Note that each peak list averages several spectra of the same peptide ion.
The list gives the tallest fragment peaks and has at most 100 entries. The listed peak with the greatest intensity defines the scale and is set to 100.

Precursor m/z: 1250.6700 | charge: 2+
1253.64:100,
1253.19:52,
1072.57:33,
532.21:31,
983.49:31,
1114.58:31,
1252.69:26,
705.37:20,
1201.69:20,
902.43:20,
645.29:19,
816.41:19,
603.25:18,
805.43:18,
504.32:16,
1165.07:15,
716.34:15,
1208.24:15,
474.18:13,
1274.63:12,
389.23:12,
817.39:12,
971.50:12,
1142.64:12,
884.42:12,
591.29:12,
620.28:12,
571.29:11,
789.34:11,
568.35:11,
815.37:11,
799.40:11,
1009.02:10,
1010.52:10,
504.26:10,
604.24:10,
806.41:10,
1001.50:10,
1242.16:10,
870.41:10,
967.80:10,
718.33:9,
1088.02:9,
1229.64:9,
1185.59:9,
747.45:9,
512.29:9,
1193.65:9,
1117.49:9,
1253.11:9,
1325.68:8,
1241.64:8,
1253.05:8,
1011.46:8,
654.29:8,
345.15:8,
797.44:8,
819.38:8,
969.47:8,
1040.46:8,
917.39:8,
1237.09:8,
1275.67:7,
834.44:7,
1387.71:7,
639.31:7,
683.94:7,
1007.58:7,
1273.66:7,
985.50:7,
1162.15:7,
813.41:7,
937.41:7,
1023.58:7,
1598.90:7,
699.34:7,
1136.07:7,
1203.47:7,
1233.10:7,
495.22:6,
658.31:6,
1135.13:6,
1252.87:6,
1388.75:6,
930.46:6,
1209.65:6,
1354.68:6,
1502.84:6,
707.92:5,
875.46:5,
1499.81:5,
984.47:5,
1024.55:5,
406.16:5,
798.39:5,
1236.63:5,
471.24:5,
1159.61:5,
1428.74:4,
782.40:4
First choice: AC[Carbamidomethyl]ATQAIVSVLLNSPGITLSDELK
ID confidence: 0.99
Mods: carbamidomethylation on C2
Formula: C108H186N28O37S
Share of listed intensity explained: 29%
Assignments: y(3) (389.23); y(4) (504.26); b(5) (532.21); y(5) (591.29); b(6) (603.25); b(6) M+1 (604.24); b(7) (716.34); b(8)-NH3 (798.39); y(7) (805.43); y(16)-H2O++ (834.44); b(9)-H2O (884.42); b(9) (902.43); b(10)-H2O (983.49); b(10)-NH3 (984.47); b(10) (1001.50); y(10) (1072.57); b(11) (1114.58); y(22)++ (1135.13); y(11) (1159.61); b(12)-H2O (1209.65); precursor-H2O++ (1241.64); precursor-NH3++ (1242.16); y(12) (1273.66); b(14) (1428.74); y(14) (1499.81); y(15) (1598.90)

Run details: The sample comes from Zea mays. The technique used to fragment the peptides was CID.